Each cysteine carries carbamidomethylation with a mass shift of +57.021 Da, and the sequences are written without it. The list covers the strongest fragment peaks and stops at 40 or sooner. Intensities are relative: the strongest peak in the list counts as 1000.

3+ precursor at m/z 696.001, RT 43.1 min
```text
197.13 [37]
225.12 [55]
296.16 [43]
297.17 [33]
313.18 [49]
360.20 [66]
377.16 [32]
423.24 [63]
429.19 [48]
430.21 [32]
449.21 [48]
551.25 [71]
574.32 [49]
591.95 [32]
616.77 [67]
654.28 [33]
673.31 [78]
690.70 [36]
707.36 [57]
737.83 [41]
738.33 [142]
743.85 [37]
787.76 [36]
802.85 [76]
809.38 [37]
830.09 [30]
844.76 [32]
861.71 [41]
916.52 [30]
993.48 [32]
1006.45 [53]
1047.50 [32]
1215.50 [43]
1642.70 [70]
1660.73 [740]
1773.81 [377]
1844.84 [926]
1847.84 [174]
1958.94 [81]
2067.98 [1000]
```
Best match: QIALGEEIMDEYRDTFR
Posterior probability: 99%
Could also be: none found
Formula: C90H140N24O31S
Calculated monoisotopic mass: 2084.9837 Da
Explained intensity: 54%
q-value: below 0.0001
Stretches of unproven order: Q1-I2, G5-E6, D10-D14, T15-R17
Peak identities: 1844.84 -> y15 | 1660.73 -> y13 | 1773.81 -> y14 | 673.31 -> y10++ | 551.25 -> y8++ | 1642.70 -> y13-H2O | 616.77 -> y9++ | 423.24 -> y3 | 225.12 -> b2-NH3 | 313.18 -> b3 | 429.19 -> int. LGEE | 1215.50 -> y9-NH3 | 296.16 -> b3-NH3 | 737.83 -> y11++

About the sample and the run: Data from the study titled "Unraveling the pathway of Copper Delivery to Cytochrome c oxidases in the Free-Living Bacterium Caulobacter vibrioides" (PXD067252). The material is from Caulobacter vibrioides NA1000. Recorded for this sample: strain: NA1000; material: whole cells. The sample was digested using trypsin. Acquisition instrument: timsTOF Pro.